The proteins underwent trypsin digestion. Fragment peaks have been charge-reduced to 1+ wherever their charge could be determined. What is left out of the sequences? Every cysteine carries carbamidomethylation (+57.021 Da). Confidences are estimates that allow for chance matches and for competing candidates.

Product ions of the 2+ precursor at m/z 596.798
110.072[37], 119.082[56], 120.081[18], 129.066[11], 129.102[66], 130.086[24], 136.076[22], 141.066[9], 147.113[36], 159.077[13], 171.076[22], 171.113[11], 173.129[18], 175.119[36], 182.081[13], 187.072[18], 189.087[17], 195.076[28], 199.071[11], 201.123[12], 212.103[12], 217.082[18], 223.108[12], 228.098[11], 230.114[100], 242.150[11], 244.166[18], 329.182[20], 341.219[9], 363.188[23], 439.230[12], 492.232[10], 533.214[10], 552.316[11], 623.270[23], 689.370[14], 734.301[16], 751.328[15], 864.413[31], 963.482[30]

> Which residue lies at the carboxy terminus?
Lysine, written K.

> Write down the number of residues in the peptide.
10 amino acid residues.

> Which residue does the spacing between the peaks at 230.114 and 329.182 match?
It works out to 99.068, which fits valine (V) (residue mass 99.068).

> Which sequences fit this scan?
TQVIQMESEK
Chance of being right: 99%
Alternative assignments: none

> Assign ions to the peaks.
129.10 = y1-18 | 130.09 = y1-17 | 147.11 = y1 | 212.10 = b2-18 | 230.11 = b2 | 329.18 = b3 | 341.22 = int QVI | 363.19 = y3 | 492.23 = y4 | 552.32 = b5-18 | 623.27 = y5 | 734.30 = y6-17 | 751.33 = y6 | 864.41 = y7 | 963.48 = y8

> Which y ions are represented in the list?
y1, y3, y4, y5, y6, y7 and y8.

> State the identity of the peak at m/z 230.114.
You are looking at b2 at m/z 230.114, which corresponds to the first 2 residues (TQ), charge 1+.